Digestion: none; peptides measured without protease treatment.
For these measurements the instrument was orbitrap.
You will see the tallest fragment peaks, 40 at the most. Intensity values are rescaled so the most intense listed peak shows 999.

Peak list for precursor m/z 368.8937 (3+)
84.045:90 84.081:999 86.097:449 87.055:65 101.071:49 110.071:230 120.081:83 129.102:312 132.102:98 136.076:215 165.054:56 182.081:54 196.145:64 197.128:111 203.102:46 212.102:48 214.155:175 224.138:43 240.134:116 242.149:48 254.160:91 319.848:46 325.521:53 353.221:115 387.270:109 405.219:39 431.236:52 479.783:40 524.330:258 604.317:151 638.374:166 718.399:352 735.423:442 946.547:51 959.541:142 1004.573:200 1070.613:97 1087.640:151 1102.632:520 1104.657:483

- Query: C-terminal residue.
  Leucine or isoleucine [L/I].

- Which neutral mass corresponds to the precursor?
  With 1.00728 as the proton mass, (m/z − 1.00728) × 3 = 1103.659 Da.

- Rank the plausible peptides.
  KQLPNHRVL - 99%

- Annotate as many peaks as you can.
  84.045: immonium Q-NH3; 84.081: immonium K-NH3; 86.097: immonium L/I; 87.055: immonium N; 101.071: immonium Q; 110.071: immonium H; 120.081: b2-H2O^2+; 132.102: y1; 240.134: b2-NH3; 353.221: b3-NH3; 387.270: y3; 524.330: y4; 638.374: y5; 718.399: b6; 735.423: y6; 959.541: y8-NH3; 1104.657: parent

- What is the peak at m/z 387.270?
  m/z 387.270, ion y3, the last 3 residues (RVL), charge 1+.

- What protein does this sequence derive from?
  Putative protein-lysine deacylase ABHD14B (ABHD14B, Q96IU4), residues 173 to 181.

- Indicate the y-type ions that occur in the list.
  y1, y3, y4, y5 and y6.